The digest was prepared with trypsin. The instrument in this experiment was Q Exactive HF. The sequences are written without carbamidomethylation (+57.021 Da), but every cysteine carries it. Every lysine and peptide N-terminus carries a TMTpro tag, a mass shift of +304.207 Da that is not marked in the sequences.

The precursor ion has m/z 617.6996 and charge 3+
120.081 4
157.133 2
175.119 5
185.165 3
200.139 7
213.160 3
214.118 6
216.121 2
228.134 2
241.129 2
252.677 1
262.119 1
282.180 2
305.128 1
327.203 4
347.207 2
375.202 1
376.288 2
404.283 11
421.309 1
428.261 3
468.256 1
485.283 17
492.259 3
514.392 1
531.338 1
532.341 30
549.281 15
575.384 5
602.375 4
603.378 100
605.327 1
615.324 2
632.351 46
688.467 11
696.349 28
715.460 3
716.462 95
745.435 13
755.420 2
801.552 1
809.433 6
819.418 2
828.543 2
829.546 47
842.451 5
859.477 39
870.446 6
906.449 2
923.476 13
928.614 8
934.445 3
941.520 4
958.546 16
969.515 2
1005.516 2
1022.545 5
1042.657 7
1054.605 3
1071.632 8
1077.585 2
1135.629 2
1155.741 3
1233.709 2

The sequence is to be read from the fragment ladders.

Precursor at m/z 617.6996 and 3+, hence neutral mass 1850.077 Da.

y ions in order from the C-terminus, measured from water plus a proton (19.018):
y1 175.119: +156.101 = R
y(n) 492.259: +317.140 = a stretch that the mass alone does not identify
y(n) 549.281: +57.022 = G
y(n) 696.349: +147.068 = F
y(n) 809.433: +113.084 = L/I
y(n) 923.476: +114.043 = N
y(n) 1022.545: +99.069 = V
y(n) 1135.629: +113.084 = L/I
Difference between MH+ and the last y ion: 715.46 = a stretch that the mass alone does not identify

b series, N-terminal residue first, counted from a proton (1.007):
b1 404.283: +403.276 = V with the terminal +304.21
b2 532.341: +128.058 = Q
b3 603.378: +71.037 = A
b4 716.462: +113.084 = L/I
b5 829.546: +113.084 = L/I
b6 928.614: +99.068 = V
b7 1042.657: +114.043 = N
b8 1155.741: +113.084 = L/I

That gives VQALLVNLFG(317.140 Da)R; these steps do not settle the rest. Any L could be I.

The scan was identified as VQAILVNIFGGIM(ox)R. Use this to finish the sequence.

317.140 = GIM(ox) (calculated 317.141)
Calculated mass 1850.077 Da; observed 1850.077 Da.

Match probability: 99%
Identified fragments: 120.081 = imm. F, 175.119 = y1, 185.165 = LV-28 internal, 200.139 = NI-28 internal, 213.160 = LV internal, 214.118 = VN internal, 228.134 = NI internal, 262.119 = FGG internal, 305.128 = y2-17, 327.203 = LVN internal, 375.202 = NIF internal, 376.288 = a1, 404.283 = b1, 428.261 = y4-64, 485.283 = y5-64, 492.259 = y4, 532.341 = b2, 549.281 = y5, 575.384 = a3, 603.378 = b3, 632.351 = y6-64, 688.467 = a4, 696.349 = y6, 716.462 = b4, 745.435 = y7-64, 801.552 = a5, 809.433 = y7, 829.546 = b5, 859.477 = y8-64, 906.449 = y8-17, 923.476 = y8, 928.614 = b6, 958.546 = y9-64, 1005.516 = y9-17, 1022.545 = y9, 1042.657 = b7, 1071.632 = y10-64, 1135.629 = y10, 1155.741 = b8